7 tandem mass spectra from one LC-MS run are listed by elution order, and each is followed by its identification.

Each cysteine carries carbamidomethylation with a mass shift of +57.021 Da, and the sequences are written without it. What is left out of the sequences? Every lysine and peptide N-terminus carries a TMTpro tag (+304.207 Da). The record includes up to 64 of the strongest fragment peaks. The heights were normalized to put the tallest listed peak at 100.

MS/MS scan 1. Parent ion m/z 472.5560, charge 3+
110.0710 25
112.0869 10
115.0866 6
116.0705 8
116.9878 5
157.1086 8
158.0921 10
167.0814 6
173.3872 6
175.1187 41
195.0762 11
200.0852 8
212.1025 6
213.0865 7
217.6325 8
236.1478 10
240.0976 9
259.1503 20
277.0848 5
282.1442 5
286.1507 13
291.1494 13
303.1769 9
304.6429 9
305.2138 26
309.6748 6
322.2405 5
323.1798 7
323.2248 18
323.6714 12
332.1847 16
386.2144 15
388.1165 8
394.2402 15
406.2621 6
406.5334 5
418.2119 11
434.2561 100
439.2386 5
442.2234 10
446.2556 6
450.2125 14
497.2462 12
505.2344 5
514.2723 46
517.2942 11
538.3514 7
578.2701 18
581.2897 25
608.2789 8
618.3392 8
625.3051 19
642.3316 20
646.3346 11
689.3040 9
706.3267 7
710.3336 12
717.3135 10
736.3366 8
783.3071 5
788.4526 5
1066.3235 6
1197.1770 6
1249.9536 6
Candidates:
#1 EM(ox)EQQM(ox)QR, probability 99%
Marked peaks: 112.0869 = immonium R-NH3 | 157.1086 = y(1)-H2O | 158.0921 = y(1)-NH3 | 175.1187 = y(1) | 286.1507 = y(2)-NH3 | 303.1769 = y(2) | 305.2138 = tag ion | 386.2144 = y(3)-CH4SO | 406.2621 = a(1) | 434.2561 = b(1) | 450.2125 = y(3) | 514.2723 = y(4)-CH4SO | 517.2942 = b(2)-CH4SO | 578.2701 = y(4) | 581.2897 = b(2) | 642.3316 = y(5)-CH4SO | 646.3346 = b(3)-CH4SO | 689.3040 = y(5)-NH3 | 706.3267 = y(5) | 710.3336 = b(3)

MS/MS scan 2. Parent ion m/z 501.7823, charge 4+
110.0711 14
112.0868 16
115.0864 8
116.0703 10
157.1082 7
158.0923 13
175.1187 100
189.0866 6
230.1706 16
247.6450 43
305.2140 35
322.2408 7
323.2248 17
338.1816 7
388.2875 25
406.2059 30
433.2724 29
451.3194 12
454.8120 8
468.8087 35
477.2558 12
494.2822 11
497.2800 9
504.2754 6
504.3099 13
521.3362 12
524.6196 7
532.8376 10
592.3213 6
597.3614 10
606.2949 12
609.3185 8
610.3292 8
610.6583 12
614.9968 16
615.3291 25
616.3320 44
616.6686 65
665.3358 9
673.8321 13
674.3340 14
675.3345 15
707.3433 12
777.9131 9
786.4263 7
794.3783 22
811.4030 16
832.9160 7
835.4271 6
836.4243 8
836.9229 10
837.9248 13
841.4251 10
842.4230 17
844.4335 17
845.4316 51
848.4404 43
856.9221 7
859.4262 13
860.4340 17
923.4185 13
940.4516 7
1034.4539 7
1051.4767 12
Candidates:
#1 QAKQESTEYRR, probability 99%
Marked peaks: 112.0868 = immonium R-NH3 | 157.1082 = y(1)-H2O | 158.0923 = y(1)-NH3 | 175.1187 = y(1) | 247.6450 = y(3)++ | 305.2140 = tag ion | 406.2059 = y(6)++ | 433.2724 = b(1) | 468.8087 = b(3)++ | 477.2558 = y(3)-NH3 | 494.2822 = y(3) | 497.2800 = p-H2O++++ | 504.3099 = b(2) | 524.6196 = y(10)+++ | 532.8376 = b(4)++ | 597.3614 = b(5)++ | 606.2949 = y(4)-NH3 | 707.3433 = y(5)-NH3 | 777.9131 = y(10)-NH3++ | 786.4263 = y(10)++ | 794.3783 = y(6)-NH3 | 811.4030 = y(6) | 923.4185 = y(7)-NH3 | 940.4516 = y(7) | 1051.4767 = y(8)-NH3

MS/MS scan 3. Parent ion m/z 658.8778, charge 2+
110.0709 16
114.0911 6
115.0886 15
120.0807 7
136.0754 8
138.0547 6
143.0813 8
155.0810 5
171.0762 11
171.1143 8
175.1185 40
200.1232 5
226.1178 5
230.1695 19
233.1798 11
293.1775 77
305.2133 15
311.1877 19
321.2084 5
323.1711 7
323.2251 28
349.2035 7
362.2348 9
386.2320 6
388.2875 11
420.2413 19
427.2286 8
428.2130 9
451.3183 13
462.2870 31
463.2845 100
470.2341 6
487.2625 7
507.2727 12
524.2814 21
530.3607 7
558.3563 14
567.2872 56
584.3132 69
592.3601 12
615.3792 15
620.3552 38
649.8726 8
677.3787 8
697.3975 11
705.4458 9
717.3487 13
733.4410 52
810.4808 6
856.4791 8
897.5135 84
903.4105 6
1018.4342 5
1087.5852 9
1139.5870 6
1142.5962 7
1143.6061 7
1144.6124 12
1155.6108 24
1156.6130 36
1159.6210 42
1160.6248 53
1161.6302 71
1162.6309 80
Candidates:
#1 DSLIPPQSR, probability 99%
Marked peaks: 175.1185 = y(1) | 305.2133 = tag ion | 323.1711 = int PPQ | 349.2035 = y(6)++ | 420.2413 = b(1) | 470.2341 = y(4)-NH3 | 487.2625 = y(4) | 507.2727 = b(2) | 567.2872 = y(5)-NH3 | 584.3132 = y(5) | 592.3601 = a(3) | 620.3552 = b(3) | 649.8726 = p-H2O++ | 697.3975 = y(6) | 705.4458 = a(4) | 733.4410 = b(4) | 810.4808 = y(7) | 897.5135 = y(8)

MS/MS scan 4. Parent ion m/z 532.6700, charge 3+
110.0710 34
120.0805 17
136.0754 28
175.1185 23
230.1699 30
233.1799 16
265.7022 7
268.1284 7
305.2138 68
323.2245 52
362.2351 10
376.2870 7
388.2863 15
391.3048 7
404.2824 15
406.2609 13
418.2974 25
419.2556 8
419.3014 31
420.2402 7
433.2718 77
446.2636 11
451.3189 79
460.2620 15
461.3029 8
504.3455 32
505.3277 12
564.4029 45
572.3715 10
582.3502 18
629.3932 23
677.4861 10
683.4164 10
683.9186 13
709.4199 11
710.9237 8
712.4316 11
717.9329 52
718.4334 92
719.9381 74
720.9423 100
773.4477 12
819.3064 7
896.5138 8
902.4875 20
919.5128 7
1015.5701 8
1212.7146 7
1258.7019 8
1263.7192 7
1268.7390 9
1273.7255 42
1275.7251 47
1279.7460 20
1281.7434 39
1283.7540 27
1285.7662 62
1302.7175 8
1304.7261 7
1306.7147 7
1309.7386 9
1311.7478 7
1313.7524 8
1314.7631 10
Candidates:
#1 TVREEILK, probability 90%
Marked peaks: 305.2138 = tag ion | 406.2609 = b(1) | 451.3189 = y(1) | 460.2620 = b(5)++ | 505.3277 = b(2) | 564.4029 = y(2) | 677.4861 = y(3) | 773.4477 = b(4)-NH3 | 902.4875 = b(5)-NH3 | 919.5128 = b(5) | 1015.5701 = b(6)-NH3

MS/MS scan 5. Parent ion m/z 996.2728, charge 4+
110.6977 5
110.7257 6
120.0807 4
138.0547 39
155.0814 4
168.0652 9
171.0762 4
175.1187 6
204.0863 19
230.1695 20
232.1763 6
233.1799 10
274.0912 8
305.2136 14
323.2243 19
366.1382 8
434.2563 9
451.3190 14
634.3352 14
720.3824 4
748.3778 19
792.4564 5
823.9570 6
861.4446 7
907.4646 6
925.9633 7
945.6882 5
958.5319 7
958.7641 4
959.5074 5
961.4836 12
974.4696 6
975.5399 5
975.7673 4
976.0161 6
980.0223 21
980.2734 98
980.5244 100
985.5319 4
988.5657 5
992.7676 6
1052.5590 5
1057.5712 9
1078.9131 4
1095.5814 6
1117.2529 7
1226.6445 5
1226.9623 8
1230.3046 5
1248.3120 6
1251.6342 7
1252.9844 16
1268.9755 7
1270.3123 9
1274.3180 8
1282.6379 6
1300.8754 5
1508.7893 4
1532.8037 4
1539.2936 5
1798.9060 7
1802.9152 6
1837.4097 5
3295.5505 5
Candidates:
#1 EAENPEGEEKEAATLEVERPLPM(ox)EVEK, probability 90%
Marked peaks: 305.2136 = tag ion | 434.2563 = b(1) | 451.3190 = y(1) | 634.3352 = b(3) | 720.3824 = a(4) | 748.3778 = b(4) | 823.9570 = y(11)++ | 861.4446 = b(10)++ | 907.4646 = b(19)+++ | 925.9633 = b(11)++ | 961.4836 = b(12)++ | 974.4696 = b(6) | 980.2734 = p-CH4SO++++ | 980.5244 = p-CH4SO++++ iso1 | 988.5657 = y(6)-CH4SO | 1052.5590 = y(6) | 1057.5712 = y(16)-H2O++ | 1078.9131 = y(23)+++ | 1282.6379 = b(18)++

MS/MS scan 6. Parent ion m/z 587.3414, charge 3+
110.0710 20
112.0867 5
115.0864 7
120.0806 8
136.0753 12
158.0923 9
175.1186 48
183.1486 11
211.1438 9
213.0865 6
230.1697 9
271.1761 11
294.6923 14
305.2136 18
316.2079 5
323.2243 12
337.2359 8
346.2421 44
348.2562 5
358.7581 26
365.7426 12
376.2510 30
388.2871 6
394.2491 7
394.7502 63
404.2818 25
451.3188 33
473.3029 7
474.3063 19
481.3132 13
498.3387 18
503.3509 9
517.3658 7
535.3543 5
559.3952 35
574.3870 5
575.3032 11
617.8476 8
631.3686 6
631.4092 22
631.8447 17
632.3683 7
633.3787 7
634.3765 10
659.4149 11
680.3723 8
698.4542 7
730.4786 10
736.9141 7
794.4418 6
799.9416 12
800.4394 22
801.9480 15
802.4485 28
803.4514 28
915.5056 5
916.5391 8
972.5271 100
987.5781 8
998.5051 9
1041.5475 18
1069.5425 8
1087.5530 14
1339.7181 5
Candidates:
#1 VLRDGGCSLPILR, probability 99%
Marked peaks: 112.0867 = immonium R-NH3 | 158.0923 = y(1)-NH3 | 175.1186 = y(1) | 271.1761 = y(2)-NH3 | 305.2136 = tag ion | 337.2359 = b(3)++ | 394.7502 = b(4)++ | 404.2818 = b(1) | 481.3132 = y(4)-NH3 | 498.3387 = y(4) | 517.3658 = b(2) | 575.3032 = b(8)++ | 631.8447 = b(9)++ | 680.3723 = b(10)++ | 698.4542 = y(6) | 736.9141 = b(11)++ | 915.5056 = y(8) | 972.5271 = y(9) | 1069.5425 = y(10)-H2O | 1087.5530 = y(10) | 1339.7181 = y(12)-NH3
Probably co-isolated: VVAGVANALAHK (3+, m/z 586.70): 451.3188 = y(1) | 503.3509 = b(2) | 574.3870 = b(3) | 631.4092 = b(4) | 659.4149 = y(3) | 730.4786 = b(5)

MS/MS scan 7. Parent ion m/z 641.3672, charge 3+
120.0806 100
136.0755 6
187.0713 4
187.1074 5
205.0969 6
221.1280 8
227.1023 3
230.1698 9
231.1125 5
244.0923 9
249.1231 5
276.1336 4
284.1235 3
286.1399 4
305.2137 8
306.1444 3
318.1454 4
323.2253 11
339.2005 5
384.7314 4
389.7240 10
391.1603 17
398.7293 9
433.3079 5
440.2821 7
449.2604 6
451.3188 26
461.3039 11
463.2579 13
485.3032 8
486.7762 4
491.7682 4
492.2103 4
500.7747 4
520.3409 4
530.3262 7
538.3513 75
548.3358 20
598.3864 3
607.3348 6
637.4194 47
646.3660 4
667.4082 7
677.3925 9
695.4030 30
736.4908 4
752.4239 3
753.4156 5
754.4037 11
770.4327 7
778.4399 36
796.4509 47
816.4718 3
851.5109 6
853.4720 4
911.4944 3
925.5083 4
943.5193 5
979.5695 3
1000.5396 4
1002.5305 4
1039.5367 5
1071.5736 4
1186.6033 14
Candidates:
#1 GVSFTFGADVVSK, probability 99%
Marked peaks: 120.0806 = immonium F | 187.0713 = int AD | 187.1074 = int VS | 205.0969 = int FG | 221.1280 = int FT-CO | 231.1125 = int FT-H2O | 244.0923 = int GAD | 249.1231 = int FT | 276.1336 = int FGA | 286.1399 = int ADV | 305.2137 = tag ion | 306.1444 = int TFG | 391.1603 = int FGAD | 433.3079 = a(2) | 451.3188 = y(1) | 461.3039 = b(2) | 520.3409 = a(3) | 530.3262 = b(3)-H2O | 538.3513 = y(2) | 548.3358 = b(3) | 637.4194 = y(3) | 667.4082 = a(4) | 677.3925 = b(4)-H2O | 695.4030 = b(4) | 736.4908 = y(4) | 778.4399 = b(5)-H2O | 796.4509 = b(5) | 851.5109 = y(5) | 925.5083 = b(6)-H2O | 943.5193 = b(6) | 979.5695 = y(7) | 1000.5396 = b(7) | 1071.5736 = b(8) | 1186.6033 = b(9)

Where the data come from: Origin (species): Homo sapiens. Peptides were produced with trypsin as the protease. Acquisition details: instrument Orbitrap Exploris 480, fragmentation HCD.